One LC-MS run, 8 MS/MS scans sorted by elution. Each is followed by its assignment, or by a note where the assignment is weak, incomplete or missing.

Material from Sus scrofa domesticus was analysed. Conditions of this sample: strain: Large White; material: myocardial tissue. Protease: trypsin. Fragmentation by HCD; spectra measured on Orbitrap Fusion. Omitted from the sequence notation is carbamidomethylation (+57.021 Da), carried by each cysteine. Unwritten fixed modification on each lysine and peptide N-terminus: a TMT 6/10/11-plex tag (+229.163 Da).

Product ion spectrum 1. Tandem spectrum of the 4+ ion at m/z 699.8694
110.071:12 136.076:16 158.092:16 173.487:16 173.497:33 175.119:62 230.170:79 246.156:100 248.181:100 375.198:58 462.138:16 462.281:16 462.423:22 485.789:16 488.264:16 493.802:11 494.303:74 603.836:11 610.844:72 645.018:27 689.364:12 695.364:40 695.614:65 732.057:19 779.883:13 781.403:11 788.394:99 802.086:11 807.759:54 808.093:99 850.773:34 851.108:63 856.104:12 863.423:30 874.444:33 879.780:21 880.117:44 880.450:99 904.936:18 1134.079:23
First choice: KREDCSPEDKPYIDEAR picked at isotope +1
Estimated confidence: 90%
Competing matches: none found
PTMs: only the fixed ones; Elemental formula: C111[13C]12H198N29[15N]3O39S; Theoretical neutral mass: 2794.4528 Da
Ion assignments: 175.119 is y1, 246.156 is y2, 375.198 is y3, 863.423 is y7, 610.844 is y8++, 781.403 is y11++, 904.936 is y13++, 494.303 is b4++, 788.394 is b9++, 645.018 is b10+++, 807.759 is b14+++, 850.773 is b15+++, 874.444 is b16+++, 158.092 is y1-NH3, 485.789 is b4-NH3++, 779.883 is b9-NH3++, 695.364 is p-NH3++++, 136.076 is immonium Y, 230.170 is whole tag, 695.614 is p-NH3++++ isotope, 808.093 is b14+++ isotope, 851.108 is b15+++ isotope

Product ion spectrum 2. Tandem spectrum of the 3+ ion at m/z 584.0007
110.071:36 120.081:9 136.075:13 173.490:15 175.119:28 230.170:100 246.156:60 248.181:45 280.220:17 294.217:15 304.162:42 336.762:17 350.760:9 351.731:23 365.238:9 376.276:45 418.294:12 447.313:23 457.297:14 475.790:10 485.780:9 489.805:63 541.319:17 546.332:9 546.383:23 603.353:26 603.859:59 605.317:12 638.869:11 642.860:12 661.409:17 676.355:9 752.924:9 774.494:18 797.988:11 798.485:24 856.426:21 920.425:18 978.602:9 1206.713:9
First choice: KDFELNALN(+0.98)AR
Estimated confidence: 99%
Competing matches: none found
PTMs: deamidation on N9; Elemental formula: C72[13C]8H130N18[15N]2O23; Theoretical neutral mass: 1748.9827 Da
Ion assignments: 175.119 is y1, 246.156 is y2, 294.217 is b1++, 351.731 is b2++, 546.332 is b5++, 603.353 is b6++, 638.869 is b7++, 752.924 is b9++, 120.081 is immonium F, 230.170 is whole tag

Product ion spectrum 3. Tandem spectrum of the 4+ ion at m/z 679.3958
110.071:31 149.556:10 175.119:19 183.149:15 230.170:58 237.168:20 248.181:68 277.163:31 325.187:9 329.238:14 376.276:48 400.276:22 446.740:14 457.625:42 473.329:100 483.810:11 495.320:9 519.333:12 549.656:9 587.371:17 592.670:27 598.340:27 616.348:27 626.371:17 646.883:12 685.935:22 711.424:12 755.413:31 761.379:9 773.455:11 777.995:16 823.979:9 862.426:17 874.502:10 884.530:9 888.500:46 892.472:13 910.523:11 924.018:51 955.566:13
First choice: KDVKPDLAPTVTSELEQR picked at isotope +1
Estimated confidence: 70%
Competing matches: none found
Ion assignments: 175.119 is y1, 761.379 is y6, 862.426 is y7, 685.935 is b6++, 457.625 is b6+++, 495.320 is b7+++, 777.995 is b8++, 230.170 is whole tag

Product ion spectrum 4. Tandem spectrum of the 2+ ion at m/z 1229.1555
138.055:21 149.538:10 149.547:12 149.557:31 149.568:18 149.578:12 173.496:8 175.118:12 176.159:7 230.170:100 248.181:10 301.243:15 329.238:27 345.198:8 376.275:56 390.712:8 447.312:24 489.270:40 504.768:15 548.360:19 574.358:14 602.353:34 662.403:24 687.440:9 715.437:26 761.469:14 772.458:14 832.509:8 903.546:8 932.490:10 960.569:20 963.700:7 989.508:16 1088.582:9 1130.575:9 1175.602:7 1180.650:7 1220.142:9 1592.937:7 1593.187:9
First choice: VCLLGCGVSTGYGAAVNTAK picked at isotope +1
Estimated confidence: 99%
Competing matches: none found
PTMs: only the fixed ones; Elemental formula: C100[13C]8H180N26[15N]2O32S2; Theoretical neutral mass: 2455.2969 Da
Ion assignments: 376.275 is y1, 447.312 is y2, 548.360 is y3, 662.403 is y4, 761.469 is y5, 832.509 is y6, 903.546 is y7, 960.569 is y8, 1180.650 is y10, 329.238 is b1, 489.270 is b2, 602.353 is b3, 715.437 is b4, 772.458 is b5, 932.490 is b6, 989.508 is b7, 1088.582 is b8, 1175.602 is b9, 301.243 is a1, 574.358 is a3, 687.440 is a4, 1220.142 is p-NH3++, 230.170 is whole tag

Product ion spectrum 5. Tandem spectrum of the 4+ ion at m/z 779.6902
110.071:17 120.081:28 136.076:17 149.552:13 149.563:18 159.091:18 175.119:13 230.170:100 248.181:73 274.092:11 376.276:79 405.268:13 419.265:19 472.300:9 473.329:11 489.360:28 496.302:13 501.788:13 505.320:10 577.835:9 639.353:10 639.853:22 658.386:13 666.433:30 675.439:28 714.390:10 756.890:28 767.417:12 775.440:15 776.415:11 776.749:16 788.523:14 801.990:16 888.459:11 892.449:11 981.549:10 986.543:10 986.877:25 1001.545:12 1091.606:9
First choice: KYSPGYNEDVGDKWIWLK picked at isotope +1
Estimated confidence: 99%
Competing matches: none found
PTMs: only the fixed ones; Elemental formula: C136[13C]16H228N28[15N]4O37; Theoretical neutral mass: 3113.7361 Da
Ion assignments: 376.276 is y1, 489.360 is y2, 675.439 is y3, 788.523 is y4, 666.433 is y6++, 801.990 is y9++, 419.265 is b3++, 496.302 is b5++, 577.835 is b6++, 756.890 is b9++, 892.449 is b12++, 714.390 is b13+++, 776.415 is b14+++, 136.076 is immonium Y, 159.091 is immonium W, 230.170 is whole tag, 776.749 is b14+++ isotope

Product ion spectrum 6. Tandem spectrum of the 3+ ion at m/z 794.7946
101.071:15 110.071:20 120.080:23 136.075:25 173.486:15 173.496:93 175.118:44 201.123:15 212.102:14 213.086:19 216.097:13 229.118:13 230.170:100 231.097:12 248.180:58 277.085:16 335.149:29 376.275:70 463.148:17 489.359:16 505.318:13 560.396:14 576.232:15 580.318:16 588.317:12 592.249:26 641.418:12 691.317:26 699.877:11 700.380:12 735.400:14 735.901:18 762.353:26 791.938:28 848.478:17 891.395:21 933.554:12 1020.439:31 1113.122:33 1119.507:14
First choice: ASEALRQEGVQALILVGLER picked at isotope +1
Estimated confidence: 80%
Competing matches: none found
Ion assignments: 175.118 is y1, 588.317 is b4, 699.877 is b11++, 735.400 is b12++, 791.938 is b13++, 848.478 is b14++, 101.071 is immonium Q, 230.170 is whole tag, 700.380 is b11++ isotope, 735.901 is b12++ isotope

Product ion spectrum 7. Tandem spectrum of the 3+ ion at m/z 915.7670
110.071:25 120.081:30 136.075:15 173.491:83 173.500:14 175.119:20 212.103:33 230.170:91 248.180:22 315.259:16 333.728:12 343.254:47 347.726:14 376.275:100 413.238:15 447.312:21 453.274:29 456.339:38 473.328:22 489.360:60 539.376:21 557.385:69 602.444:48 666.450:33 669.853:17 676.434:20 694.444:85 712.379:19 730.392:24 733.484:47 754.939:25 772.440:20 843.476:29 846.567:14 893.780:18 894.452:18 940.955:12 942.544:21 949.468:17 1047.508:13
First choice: N(+0.98)NVATLVFNQVDSNDSGEYICR
Estimated confidence: 35%
Competing matches: NN(+0.98)VATLVFNQVDSNDSGEYICR (15%)
Ion assignments, assuming the first: 175.119 is y1, 730.392 is b5, 843.476 is b6, 942.544 is b7, 712.379 is b5-H2O, 120.081 is immonium F, 136.075 is immonium Y, 230.170 is whole tag

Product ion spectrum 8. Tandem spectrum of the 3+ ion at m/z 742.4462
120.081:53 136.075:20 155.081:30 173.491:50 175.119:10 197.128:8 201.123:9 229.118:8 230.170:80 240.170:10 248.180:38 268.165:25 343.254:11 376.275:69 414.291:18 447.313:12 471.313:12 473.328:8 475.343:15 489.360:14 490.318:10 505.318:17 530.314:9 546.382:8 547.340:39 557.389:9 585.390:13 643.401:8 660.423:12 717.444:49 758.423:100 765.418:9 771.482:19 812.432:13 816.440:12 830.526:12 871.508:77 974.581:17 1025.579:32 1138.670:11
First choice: AITQDLPGLLGSLGLGKN
Estimated confidence: 99%
Competing matches: none found
PTMs: only the fixed ones; Elemental formula: C94[13C]8H175N23[15N]2O29; Theoretical neutral mass: 2224.3197 Da
Ion assignments: 490.318 is y2, 547.340 is y3, 660.423 is y4, 717.444 is y5, 830.526 is y6, 974.581 is y8, 414.291 is b2, 643.401 is b4, 758.423 is b5, 871.508 is b6, 1025.579 is b8, 1138.670 is b9, 530.314 is y3-NH3, 155.081 is int PG, 201.123 is int SL, 229.118 is int DL, 268.165 is int LPG, 585.390 is int GLGK, 230.170 is whole tag